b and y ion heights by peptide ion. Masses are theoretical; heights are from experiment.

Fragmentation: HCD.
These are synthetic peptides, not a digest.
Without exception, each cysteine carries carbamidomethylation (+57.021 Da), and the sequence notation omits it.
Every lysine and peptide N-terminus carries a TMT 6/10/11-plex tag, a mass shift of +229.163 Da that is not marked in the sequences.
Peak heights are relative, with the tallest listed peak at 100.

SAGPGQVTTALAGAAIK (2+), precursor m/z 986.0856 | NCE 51
317.2022 (I=100) (b1)
376.2757 (I=48) (y1)
388.2393 (I=68) (b2)
445.2608 (I=85) (b3)
489.3598 (I=17) (y2)
542.3136 (I=6) (b4)
560.3969 (I=8) (y3)
599.3350 (I=33) (b5)
631.4340 (I=3) (y4)
688.4555 (I=4) (y5)
727.3936 (I=64) (b6)
759.4926 (I=3) (y6)
826.4620 (I=12) (b7)
927.5097 (I=5) (b8)
1028.5574 (I=3) (b9)
1099.5945 (I=2) (b10)

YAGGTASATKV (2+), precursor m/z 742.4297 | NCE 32
393.2336 (I=94) (b1)
464.2707 (I=64) (b2)
475.3441 (I=27) (y2)
521.2921 (I=23) (b3)
576.3918 (I=34) (y3)
578.3136 (I=14) (b4)
647.4290 (I=23) (y4)
679.3613 (I=22) (b5)
683.8902 (I=100) (b10++)
734.4610 (I=37) (y5)
750.3984 (I=31) (b6)
805.4981 (I=28) (y6)
837.4304 (I=18) (b7)
906.5458 (I=14) (y7)
908.4675 (I=19) (b8)
963.5672 (I=17) (y8)
1009.5152 (I=12) (b9)
1020.5887 (I=59) (y9)
1091.6259 (I=68) (y10)

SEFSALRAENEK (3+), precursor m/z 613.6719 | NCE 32
253.1628 (I=18) (y2++)
317.2022 (I=18) (b1)
376.2757 (I=57) (y1)
446.2448 (I=59) (b2)
505.3183 (I=43) (y2)
510.7874 (I=69) (b7++)
580.3353 (I=14) (y8++)
593.3132 (I=22) (b3)
610.8273 (I=86) (b9++)
619.3613 (I=100) (y3)
623.8513 (I=20) (y9++)
667.8488 (I=10) (b10++)
680.3453 (I=31) (b4)
697.3855 (I=100) (y10++)
732.3701 (I=61) (b11++)
748.4039 (I=37) (y4)
751.3824 (I=100) (b5)
761.9068 (I=29) (y11++)
819.4410 (I=80) (y5)
864.4664 (I=41) (b6)

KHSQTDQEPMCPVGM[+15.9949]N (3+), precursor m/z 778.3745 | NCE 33
133.0608 (I=4) (y1)
280.0962 (I=8) (y2)
337.1176 (I=19) (y3)
470.2924 (I=2) (b4++)
520.8163 (I=2) (b5++)
533.2388 (I=24) (y5)
578.3298 (I=26) (b6++)
587.4281 (I=4) (b1)
642.3591 (I=19) (b7++)
693.2695 (I=6) (y6)
706.8804 (I=100) (b8++)
724.4870 (I=2) (b2)
755.4067 (I=28) (b9++)
820.9269 (I=48) (b10++)
900.9423 (I=40) (b11++)
921.3627 (I=3) (y8)
949.4687 (I=3) (b12++)
999.0029 (I=12) (b13++)
1027.5137 (I=4) (b14++)
1155.6522 (I=7) (b6)
1283.7108 (I=2) (b7)
1412.7534 (I=9) (b8)

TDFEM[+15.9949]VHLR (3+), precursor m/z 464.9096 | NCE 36
175.1190 (I=27) (y1)
213.1346 (I=27) (y3++)
262.6688 (I=5) (y4++)
288.2030 (I=28) (y2)
331.2179 (I=6) (b1)
336.1865 (I=1) (y5++)
425.2619 (I=60) (y3)
446.2448 (I=100) (b2)
524.3303 (I=30) (y4)
593.3132 (I=52) (b3)
671.3657 (I=4) (y5)
722.3558 (I=45) (b4)
800.4083 (I=1) (y6)
869.3912 (I=5) (b5)
968.4597 (I=1) (b6)

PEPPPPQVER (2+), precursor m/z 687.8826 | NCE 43
175.1190 (I=46) (y1)
304.1616 (I=5) (y2)
314.6743 (I=1) (y5++)
327.2230 (I=4) (b1)
363.2007 (I=4) (y6++)
403.2299 (I=4) (y3)
411.7271 (I=2) (y7++)
456.2656 (I=92) (b2)
460.2534 (I=3) (y8++)
553.3184 (I=55) (b3)
628.3413 (I=8) (y5)
650.3711 (I=5) (b4)
725.3940 (I=22) (y6)
822.4468 (I=21) (y7)
919.4996 (I=100) (y8)
972.5352 (I=3) (b7)
1048.5422 (I=3) (y9)

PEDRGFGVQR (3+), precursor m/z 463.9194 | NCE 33
175.1190 (I=46) (y1)
303.1775 (I=8) (y2)
364.2004 (I=23) (b4++)
410.2328 (I=77) (y7++)
456.2656 (I=46) (b2)
459.2674 (I=38) (y4)
467.7463 (I=100) (y8++)
494.7561 (I=23) (b7++)
544.2903 (I=38) (b8++)
571.2925 (I=31) (b3)
606.3358 (I=8) (y5)
608.3196 (I=46) (b9++)
663.3573 (I=23) (y6)

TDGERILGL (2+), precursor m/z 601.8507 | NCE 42
132.1019 (I=20) (y1)
189.1234 (I=31) (y2)
302.2074 (I=9) (y3)
331.2179 (I=21) (b1)
394.7086 (I=67) (b5++)
436.7455 (I=2) (y8++)
446.2448 (I=79) (b2)
451.2507 (I=12) (b6++)
503.2663 (I=37) (b3)
507.7927 (I=8) (b7++)
536.3034 (I=8) (b8++)
571.3926 (I=21) (y5)
632.3089 (I=52) (b4)
757.4567 (I=100) (y7)
788.4100 (I=2) (b5)
872.4836 (I=12) (y8)

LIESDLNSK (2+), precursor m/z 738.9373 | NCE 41
343.2543 (I=100) (b1)
376.2757 (I=25) (y1)
456.3383 (I=36) (b2)
463.3078 (I=29) (y2)
577.3507 (I=24) (y3)
585.3809 (I=30) (b3)
672.4130 (I=9) (b4)
690.4348 (I=35) (y4)
787.4399 (I=61) (b5)
805.4617 (I=8) (y5)
892.4937 (I=15) (y6)
900.5240 (I=9) (b6)
1014.5669 (I=9) (b7)
1021.5363 (I=12) (y7)
1101.5989 (I=2) (b8)
1134.6204 (I=10) (y8)